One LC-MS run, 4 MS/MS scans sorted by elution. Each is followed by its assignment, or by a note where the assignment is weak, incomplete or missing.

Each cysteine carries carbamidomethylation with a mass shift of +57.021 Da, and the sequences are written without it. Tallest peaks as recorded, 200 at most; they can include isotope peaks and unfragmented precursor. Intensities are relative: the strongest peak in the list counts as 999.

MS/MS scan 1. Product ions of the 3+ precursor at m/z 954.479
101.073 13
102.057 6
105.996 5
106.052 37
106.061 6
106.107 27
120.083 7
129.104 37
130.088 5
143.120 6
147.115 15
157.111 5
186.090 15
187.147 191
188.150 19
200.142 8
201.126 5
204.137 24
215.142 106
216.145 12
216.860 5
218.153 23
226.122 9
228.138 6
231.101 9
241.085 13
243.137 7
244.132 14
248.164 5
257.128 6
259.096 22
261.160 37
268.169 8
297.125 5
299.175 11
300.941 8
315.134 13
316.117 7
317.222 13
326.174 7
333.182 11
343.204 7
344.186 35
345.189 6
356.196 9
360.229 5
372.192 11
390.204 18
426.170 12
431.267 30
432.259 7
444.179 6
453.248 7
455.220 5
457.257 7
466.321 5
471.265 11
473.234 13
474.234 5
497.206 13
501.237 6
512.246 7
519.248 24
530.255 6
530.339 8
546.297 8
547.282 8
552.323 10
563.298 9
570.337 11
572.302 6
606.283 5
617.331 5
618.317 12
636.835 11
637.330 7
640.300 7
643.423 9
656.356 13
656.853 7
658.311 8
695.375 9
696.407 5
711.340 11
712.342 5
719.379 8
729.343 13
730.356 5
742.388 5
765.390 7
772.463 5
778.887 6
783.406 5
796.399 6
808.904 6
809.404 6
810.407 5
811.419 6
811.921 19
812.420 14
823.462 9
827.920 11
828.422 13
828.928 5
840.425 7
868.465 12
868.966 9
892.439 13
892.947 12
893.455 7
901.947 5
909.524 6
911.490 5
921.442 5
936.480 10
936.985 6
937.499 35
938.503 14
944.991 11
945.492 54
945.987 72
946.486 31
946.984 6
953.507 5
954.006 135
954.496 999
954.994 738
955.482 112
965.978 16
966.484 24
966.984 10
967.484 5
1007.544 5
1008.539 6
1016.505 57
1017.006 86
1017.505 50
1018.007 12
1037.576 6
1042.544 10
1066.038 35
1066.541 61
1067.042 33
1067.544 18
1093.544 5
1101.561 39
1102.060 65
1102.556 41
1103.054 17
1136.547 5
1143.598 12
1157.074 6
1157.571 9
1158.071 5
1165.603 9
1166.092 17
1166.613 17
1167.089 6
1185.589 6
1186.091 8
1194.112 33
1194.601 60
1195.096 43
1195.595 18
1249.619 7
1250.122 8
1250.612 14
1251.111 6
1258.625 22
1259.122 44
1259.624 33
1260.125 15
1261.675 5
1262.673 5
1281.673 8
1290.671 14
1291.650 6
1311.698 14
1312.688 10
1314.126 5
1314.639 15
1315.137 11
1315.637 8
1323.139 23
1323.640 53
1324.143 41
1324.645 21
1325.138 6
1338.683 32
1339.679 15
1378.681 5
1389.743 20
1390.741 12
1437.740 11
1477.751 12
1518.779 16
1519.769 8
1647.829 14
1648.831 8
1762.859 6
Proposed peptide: TLEEGQAVTFEVEDGQRGPQAANVDKA isolated at M+2, probability 90%
Modified residues: none; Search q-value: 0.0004
Assignments: 187.147 [a2] | 215.142 [b2] | 1017.006 [y19^2+ isotope] | 1102.060 [y21^2+ isotope] | 1066.541 [y20^2+ isotope] | 1016.505 [y19^2+] | 1323.640 [y25^2+ isotope] | 1017.505 [y19^2+ 2nd isotope] | 1259.122 [y24^2+ isotope] | 1102.556 [y21^2+ 2nd isotope] | 1324.143 [y25^2+ 2nd isotope] | 1101.561 [y21^2+] | 1066.038 [y20^2+] | 344.186 [b3] | 1194.112 [y23^2+] | 1259.624 [y24^2+ 2nd isotope] | 1067.042 [y20^2+ 2nd isotope] | 966.484 [y18^2+ isotope] | 1323.139 [y25^2+] | 218.153 [y2] | 1258.625 [y24^2+] | 1324.645 [y25^2+ 3rd isotope] | 188.150 [a2 isotope] | 1067.544 [y20^2+ 3rd isotope] | 1103.054 [y21^2+ 3rd isotope] | 965.978 [y18^2+] | 1260.125 [y24^2+ 3rd isotope] | 1314.639 [y25-17^2+] | 1311.698 [y13] | 828.422 [b8] | 315.134 [int. EGQ] | 729.343 [b7] | 473.234 [b4] | 656.356 [y13^2+] | 892.439 [y17^2+] | 101.073 [immonium Q] | 1018.007 [y19^2+ 3rd isotope] | 216.145 [b2 isotope] | 892.947 [y17^2+ isotope] | 1315.137 [y25-17^2+ isotope] | 333.182 [y3] | 299.175 [int. QAV] | 711.340 [b7-18] | 827.920 [y16^2+] | 966.984 [y18^2+ 2nd isotope] | 356.196 [int. GQAV] | 1157.571 [y22-17^2+ isotope] | 1165.603 [y22^2+] | 1186.091 [y23-17^2+ isotope] | 1250.122 [y24-18^2+ isotope] | 200.142 [y2-18] | 658.311 [b6] | 546.297 [y5] | 1315.637 [y25-17^2+ 2nd isotope] | 656.853 [y13^2+ isotope] | 120.083 [immonium F] | 326.174 [b3-18] | 1249.619 [y24-18^2+] | 893.455 [y17^2+ 2nd isotope] | 316.117 [int. EEG] | 640.300 [b6-18] | 343.204 [int. VDK] | 512.246 [b5-18] | 102.057 [immonium E] | 1157.074 [y22-17^2+] | 530.255 [b5] | 444.179 [int. EEGQ] | 345.189 [b3 isotope] | 1185.589 [y23-17^2+] | 257.128 [int. GQA] | 712.342 [b7-18 isotope] | 297.125 [int. EGQ-18] | 617.331 [y6] | 201.126 [y2-17] | 1158.071 [y22-17^2+ 2nd isotope] | 1314.126 [y25-18^2+] | 474.234 [b4 isotope] | 967.484 [y18^2+ 3rd isotope] | 455.220 [b4-18]

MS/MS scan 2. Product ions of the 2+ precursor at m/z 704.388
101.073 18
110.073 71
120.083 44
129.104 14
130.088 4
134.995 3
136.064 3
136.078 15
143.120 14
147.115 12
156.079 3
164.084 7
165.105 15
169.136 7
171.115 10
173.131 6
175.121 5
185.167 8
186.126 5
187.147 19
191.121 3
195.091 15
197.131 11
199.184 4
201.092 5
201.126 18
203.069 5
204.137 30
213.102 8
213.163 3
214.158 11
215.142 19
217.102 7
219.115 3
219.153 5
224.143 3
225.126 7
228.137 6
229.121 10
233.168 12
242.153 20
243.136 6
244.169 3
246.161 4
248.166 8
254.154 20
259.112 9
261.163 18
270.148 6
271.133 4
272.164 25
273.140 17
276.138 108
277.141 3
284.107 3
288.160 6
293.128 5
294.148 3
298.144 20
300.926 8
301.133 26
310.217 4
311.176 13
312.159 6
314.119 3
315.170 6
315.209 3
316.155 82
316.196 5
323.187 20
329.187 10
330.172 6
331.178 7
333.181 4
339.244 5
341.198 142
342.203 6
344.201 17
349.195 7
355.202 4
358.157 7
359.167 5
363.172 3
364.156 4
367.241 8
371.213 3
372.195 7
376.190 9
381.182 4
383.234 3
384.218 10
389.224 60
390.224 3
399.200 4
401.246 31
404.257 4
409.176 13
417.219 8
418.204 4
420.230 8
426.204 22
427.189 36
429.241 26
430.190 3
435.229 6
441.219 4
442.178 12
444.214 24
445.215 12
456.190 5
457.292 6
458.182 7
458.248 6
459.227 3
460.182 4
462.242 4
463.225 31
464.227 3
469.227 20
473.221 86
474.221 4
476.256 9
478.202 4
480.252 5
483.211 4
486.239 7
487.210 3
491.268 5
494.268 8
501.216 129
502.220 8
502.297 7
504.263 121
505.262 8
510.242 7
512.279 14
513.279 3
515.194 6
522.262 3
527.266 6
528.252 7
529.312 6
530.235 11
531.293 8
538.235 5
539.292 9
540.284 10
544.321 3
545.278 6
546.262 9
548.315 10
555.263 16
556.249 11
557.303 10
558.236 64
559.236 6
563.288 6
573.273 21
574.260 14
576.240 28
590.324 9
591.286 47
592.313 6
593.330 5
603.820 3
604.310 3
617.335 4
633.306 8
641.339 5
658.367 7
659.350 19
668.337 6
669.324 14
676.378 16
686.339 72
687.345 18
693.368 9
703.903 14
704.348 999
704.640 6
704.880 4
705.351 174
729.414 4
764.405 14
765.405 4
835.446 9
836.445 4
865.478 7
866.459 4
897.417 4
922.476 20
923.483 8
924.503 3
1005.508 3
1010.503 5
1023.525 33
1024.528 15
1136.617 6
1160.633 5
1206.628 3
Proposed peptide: GITITSAATTAAW[Oxidation]K, probability 40%
Assignments: 1023.525 [y10] | 272.164 [b3] | 254.154 [b3-18] | 922.476 [y9] | 1024.528 [y10 isotope] | 129.104 [y1-18] | 143.120 [a2] | 764.405 [y7] | 147.115 [y1] | 171.115 [b2] | 693.368 [y6] | 835.446 [y8] | 367.241 [b4-18] | 923.483 [y9 isotope] | 420.230 [y3] | 349.195 [y2] | 592.313 [y5] | 1136.617 [y11] | 491.268 [y4] | 130.088 [y1-17] | 836.445 [y8 isotope] | 765.405 [y7 isotope] | 1005.508 [y10-18] | 244.169 [a3]

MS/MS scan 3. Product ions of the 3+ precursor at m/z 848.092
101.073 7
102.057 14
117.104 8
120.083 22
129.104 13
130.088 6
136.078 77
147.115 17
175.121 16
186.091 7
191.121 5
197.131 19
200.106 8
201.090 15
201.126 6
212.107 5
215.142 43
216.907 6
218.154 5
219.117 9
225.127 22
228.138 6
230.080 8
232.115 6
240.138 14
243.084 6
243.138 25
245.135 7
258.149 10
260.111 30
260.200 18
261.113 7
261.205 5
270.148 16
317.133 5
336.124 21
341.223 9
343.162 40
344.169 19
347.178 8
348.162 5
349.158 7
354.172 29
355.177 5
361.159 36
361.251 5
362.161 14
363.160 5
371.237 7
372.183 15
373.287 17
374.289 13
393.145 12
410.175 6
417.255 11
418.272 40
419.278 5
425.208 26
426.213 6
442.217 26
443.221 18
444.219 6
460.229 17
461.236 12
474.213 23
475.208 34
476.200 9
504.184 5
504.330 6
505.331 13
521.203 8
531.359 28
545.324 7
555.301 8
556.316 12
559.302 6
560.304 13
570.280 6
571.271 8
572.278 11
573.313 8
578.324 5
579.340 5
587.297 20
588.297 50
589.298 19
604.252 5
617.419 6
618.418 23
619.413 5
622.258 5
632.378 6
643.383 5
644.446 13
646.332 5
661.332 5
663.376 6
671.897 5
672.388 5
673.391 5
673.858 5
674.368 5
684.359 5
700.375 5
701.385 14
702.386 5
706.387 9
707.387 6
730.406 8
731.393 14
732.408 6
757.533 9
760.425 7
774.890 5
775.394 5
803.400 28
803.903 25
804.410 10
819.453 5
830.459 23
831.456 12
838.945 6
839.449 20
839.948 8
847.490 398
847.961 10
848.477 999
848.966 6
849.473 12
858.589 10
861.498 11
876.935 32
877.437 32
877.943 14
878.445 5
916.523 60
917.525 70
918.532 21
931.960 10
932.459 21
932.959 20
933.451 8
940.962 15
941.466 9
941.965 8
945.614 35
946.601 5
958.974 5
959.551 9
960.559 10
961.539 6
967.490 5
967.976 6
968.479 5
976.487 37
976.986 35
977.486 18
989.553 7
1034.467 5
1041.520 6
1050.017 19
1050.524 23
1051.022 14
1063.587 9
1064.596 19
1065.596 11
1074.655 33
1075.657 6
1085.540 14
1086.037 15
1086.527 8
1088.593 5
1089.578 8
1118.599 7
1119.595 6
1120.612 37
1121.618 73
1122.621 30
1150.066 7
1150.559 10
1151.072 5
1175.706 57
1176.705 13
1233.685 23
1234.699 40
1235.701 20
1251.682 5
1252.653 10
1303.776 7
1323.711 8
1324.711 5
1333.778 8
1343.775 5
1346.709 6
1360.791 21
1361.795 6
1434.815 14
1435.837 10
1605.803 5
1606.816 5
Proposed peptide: ELEAFAQFGSDLDEQTQSKLER isolated at M+1, probability 99%
Modified residues: none; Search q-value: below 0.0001
Assignments: 215.142 [a2] | 976.487 [y17^2+] | 976.986 [y17^2+ isotope] | 877.437 [y15^2+ isotope] | 876.935 [y15^2+] | 354.172 [b3-18] | 803.400 [y14^2+] | 425.208 [b4-18] | 803.903 [y14^2+ isotope] | 243.138 [b2] | 1050.524 [y18^2+ isotope] | 120.083 [immonium F] | 225.127 [b2-18] | 932.459 [y16-17^2+] | 932.959 [y16-17^2+ isotope] | 1050.017 [y18^2+] | 977.486 [y17^2+ 2nd isotope] | 175.121 [y1] | 1086.037 [y19^2+ isotope] | 940.962 [y16^2+] | 372.183 [b3] | 877.943 [y15^2+ 2nd isotope] | 1051.022 [y18^2+ 2nd isotope] | 102.057 [a1] | 1085.540 [y19^2+] | 572.278 [b5-18] | 861.498 [y7] | 417.255 [y3] | 804.410 [y14^2+ 2nd isotope] | 1150.559 [y20^2+ isotope] | 931.960 [y16-18^2+] | 941.466 [y16^2+ isotope] | 941.965 [y16^2+ 2nd isotope] | 347.178 [int. FAQ] | 989.553 [y8] | 101.073 [immonium Q] | 1118.599 [y9] | 1150.066 [y20^2+] | 371.237 [int. KLE] | 1346.709 [y11] | 1041.520 [y18-17^2+] | 967.976 [y17-17^2+] | 1119.595 [y9 isotope] | 426.213 [b4-18 isotope] | 632.378 [y5] | 1606.816 [y14 isotope] | 673.858 [y11^2+] | 348.162 [int. EAF] | 1605.803 [y14] | 775.394 [y13^2+ isotope] | 774.890 [y13^2+] | 968.479 [y17-17^2+ isotope] | 878.445 [y15^2+ 3rd isotope] | 967.490 [y17-18^2+] | 355.177 [b3-18 isotope] | 661.332 [b6]

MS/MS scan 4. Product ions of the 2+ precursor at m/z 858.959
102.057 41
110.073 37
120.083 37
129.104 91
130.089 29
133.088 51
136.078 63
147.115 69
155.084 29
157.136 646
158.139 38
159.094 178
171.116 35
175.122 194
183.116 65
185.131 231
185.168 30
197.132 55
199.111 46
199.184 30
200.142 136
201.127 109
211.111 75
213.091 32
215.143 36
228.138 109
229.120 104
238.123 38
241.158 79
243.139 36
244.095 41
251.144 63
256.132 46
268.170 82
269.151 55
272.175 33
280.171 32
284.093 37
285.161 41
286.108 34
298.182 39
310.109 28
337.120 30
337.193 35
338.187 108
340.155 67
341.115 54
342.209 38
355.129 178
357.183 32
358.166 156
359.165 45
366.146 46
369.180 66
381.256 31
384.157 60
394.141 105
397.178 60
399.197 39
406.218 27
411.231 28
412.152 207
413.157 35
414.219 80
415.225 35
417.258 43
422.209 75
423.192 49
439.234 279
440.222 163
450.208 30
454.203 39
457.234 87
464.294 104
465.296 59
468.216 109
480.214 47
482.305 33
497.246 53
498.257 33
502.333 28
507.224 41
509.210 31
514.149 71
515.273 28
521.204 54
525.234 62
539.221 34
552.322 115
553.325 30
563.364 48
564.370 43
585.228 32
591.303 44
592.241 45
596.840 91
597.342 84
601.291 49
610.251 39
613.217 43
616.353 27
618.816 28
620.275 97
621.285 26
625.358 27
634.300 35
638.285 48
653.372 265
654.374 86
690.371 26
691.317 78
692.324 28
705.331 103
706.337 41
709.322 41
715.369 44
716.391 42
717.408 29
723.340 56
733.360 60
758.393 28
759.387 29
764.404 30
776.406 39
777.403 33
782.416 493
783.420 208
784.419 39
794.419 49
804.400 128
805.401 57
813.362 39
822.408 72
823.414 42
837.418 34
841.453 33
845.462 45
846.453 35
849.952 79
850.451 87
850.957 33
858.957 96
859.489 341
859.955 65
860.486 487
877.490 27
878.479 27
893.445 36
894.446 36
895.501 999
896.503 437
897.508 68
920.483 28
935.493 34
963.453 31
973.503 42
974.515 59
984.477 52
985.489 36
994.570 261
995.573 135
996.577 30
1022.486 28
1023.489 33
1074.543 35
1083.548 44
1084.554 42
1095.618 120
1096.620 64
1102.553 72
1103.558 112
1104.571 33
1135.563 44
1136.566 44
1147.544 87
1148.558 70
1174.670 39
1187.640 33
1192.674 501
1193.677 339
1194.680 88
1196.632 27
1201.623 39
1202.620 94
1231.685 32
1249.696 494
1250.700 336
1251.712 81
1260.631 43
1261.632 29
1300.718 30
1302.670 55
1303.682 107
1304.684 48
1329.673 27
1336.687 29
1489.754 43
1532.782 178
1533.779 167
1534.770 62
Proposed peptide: AIN[Ammonia-loss]GEGPTVIETLTYR, probability 70%
Assignments: 895.501 [y7] | 157.136 [a2] | 1192.674 [y10] | 1249.696 [y11] | 782.416 [y6] | 896.503 [y7 isotope] | 1193.677 [y10 isotope] | 1250.700 [y11 isotope] | 439.234 [y3] | 653.372 [y5] | 994.570 [y8] | 185.131 [b2] | 783.420 [y6 isotope] | 175.122 [y1] | 1532.782 [y14] | 1533.779 [y14 isotope] | 440.222 [a5] | 995.573 [y8 isotope] | 804.400 [b9-18] | 1095.618 [y9] | 552.322 [y4] | 468.216 [b5] | 201.127 [int. TV] | 338.187 [y2] | 705.331 [b8-18] | 858.957 [precursor^2+] | 596.840 [y10^2+] | 1194.680 [y10 2nd isotope] | 850.451 [precursor-18^2+ isotope] | 654.374 [y5 isotope] | 597.342 [y10^2+ isotope] | 1251.712 [y11 2nd isotope] | 849.952 [precursor-18^2+] | 422.209 [y3-17] | 211.111 [int. IN[Ammonia-loss]] | 822.408 [b9] | 897.508 [y7 2nd isotope] | 183.116 [int. IN[Ammonia-loss]-28] | 1096.620 [y9 isotope] | 136.078 [immonium Y] | 1534.770 [y14 2nd isotope] | 525.234 [b6] | 397.178 [int. IN[Ammonia-loss]GE] | 805.401 [b9-18 isotope] | 723.340 [b8] | 197.132 [int. TL-18] | 341.115 [int. N[Ammonia-loss]GEG] | 497.246 [a6] | 794.419 [a9] | 256.132 [int. GPT] | 199.111 [int. PT] | 823.414 [b9 isotope] | 507.224 [b6-18] | 102.057 [immonium E] | 244.095 [int. GEG] | 706.337 [b8-18 isotope] | 784.419 [y6 2nd isotope] | 1174.670 [y10-18] | 298.182 [int. PTV] | 342.209 [int. VIE] | 238.123 [int. GPT-18] | 158.139 [a2 isotope] | 284.093 [int. N[Ammonia-loss]GE] | 215.143 [int. TL] | 243.139 [int. IE] | 171.116 [int. PT-28] | 935.493 [b10] | 850.957 [precursor-18^2+ 2nd isotope] | 280.171 [int. PTV-18] | 1231.685 [y11-18] | 450.208 [b5-18] | 553.325 [y4 isotope] | 996.577 [y8 2nd isotope] | 764.404 [y6-18] | 155.084 [int. GP] | 877.490 [y7-18] | 878.479 [y7-17]

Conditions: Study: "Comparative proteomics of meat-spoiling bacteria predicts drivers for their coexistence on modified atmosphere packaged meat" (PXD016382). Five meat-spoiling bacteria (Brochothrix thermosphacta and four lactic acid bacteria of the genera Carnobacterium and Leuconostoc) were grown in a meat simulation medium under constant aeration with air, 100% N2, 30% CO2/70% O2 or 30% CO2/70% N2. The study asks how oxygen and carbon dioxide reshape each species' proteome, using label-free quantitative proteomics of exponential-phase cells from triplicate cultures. The protein sample was treated with trypsin for digestion. Fragmentation by HCD; spectra measured on Q Exactive HF-X.